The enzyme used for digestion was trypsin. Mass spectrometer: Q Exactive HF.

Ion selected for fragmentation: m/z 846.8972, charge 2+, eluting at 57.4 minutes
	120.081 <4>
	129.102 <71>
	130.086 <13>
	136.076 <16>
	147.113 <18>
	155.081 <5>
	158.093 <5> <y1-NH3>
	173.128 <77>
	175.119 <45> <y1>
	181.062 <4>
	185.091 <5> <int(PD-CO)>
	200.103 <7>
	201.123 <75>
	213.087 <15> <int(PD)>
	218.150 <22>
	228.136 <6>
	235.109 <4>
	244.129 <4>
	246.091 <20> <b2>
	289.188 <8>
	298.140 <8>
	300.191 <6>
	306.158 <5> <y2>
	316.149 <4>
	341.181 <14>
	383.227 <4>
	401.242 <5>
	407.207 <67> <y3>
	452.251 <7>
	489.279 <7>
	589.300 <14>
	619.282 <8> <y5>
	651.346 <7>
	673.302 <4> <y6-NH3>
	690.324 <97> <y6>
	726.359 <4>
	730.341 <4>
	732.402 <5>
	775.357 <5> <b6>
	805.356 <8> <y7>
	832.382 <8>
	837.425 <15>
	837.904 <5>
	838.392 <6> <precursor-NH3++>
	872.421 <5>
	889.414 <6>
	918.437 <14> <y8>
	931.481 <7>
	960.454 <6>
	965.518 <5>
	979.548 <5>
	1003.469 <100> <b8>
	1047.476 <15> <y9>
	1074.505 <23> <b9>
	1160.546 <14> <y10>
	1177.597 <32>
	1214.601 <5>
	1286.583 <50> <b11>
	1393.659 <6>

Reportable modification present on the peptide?
No.

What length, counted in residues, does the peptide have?
Its length is 14 residues.

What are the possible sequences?
  MNMRLELDAPDTMR	very strong

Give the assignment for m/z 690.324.
The peak at m/z 690.324 belongs to y6, i.e. the last 6 residues (APDTMR), charge 1+.